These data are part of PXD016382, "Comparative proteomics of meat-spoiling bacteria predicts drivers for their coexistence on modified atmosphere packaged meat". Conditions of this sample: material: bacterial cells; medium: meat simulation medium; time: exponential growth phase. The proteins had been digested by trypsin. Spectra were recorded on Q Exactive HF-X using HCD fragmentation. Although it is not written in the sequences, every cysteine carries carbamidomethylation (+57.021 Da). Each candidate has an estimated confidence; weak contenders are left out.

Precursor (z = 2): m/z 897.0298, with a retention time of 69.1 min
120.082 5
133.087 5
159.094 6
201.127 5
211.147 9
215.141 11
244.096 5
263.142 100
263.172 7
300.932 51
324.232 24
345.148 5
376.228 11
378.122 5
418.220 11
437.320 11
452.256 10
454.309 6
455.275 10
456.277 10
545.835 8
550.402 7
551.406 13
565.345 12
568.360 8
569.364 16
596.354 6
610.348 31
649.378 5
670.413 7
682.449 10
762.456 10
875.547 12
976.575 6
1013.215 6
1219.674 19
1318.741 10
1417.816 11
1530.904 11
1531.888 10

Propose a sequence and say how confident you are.
AIVHIDILTNEVVIPF (confidence 99%)

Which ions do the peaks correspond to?
120.082 -> imm. F, 211.147 -> int(IP), 215.141 -> int(LT), 244.096 -> int(NE), 263.142 -> y2, 376.228 -> y3, 610.348 -> b11 2+, 649.378 -> b6, 762.456 -> b7, 875.547 -> b8, 976.575 -> b9, 1219.674 -> b11, 1318.741 -> b12, 1417.816 -> b13, 1530.904 -> b14